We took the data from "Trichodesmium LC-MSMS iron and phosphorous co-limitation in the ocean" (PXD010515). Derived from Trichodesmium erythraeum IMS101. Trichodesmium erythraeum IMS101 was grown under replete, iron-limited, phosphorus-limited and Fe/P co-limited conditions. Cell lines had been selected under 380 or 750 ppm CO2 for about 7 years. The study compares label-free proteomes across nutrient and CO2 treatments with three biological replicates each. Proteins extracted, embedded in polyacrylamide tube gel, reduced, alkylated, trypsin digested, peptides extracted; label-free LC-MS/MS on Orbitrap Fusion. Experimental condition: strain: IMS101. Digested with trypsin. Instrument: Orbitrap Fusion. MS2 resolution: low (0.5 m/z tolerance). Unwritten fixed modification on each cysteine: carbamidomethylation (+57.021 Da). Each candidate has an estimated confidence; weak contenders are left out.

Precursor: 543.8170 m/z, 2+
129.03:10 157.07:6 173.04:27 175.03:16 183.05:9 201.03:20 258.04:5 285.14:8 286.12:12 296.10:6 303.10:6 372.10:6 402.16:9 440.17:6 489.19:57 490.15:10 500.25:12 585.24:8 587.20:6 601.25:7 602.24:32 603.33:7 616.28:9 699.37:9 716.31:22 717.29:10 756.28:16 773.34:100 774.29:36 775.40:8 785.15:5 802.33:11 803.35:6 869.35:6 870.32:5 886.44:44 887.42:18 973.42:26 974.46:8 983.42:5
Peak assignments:
mz,ion
175.03,y1
303.10,y2
402.16,y3
489.19,y4
602.24,y5
716.31,y6
773.34,y7
886.44,y8
973.42,y9
201.03,b2
157.07,y1-H2O
285.14,y2-H2O
585.24,y5-NH3
699.37,y6-NH3
756.28,y7-NH3
869.35,y8-NH3
183.05,b2-H2O
296.10,b3-H2O
173.04,a2
286.12,a3 or y2-NH3
490.15,y4+i
603.33,y5+i
717.29,y6+i
774.29,y7+i
887.42,y8+i
974.46,y9+i
Best candidate: LSLGNISVQR
Match probability: 0.99
Alternative assignments: none
Mods: none
Cleavages seen: 9 of 9
Organism: Trichodesmium erythraeum
Precursor neutral mass: 1085.619 Da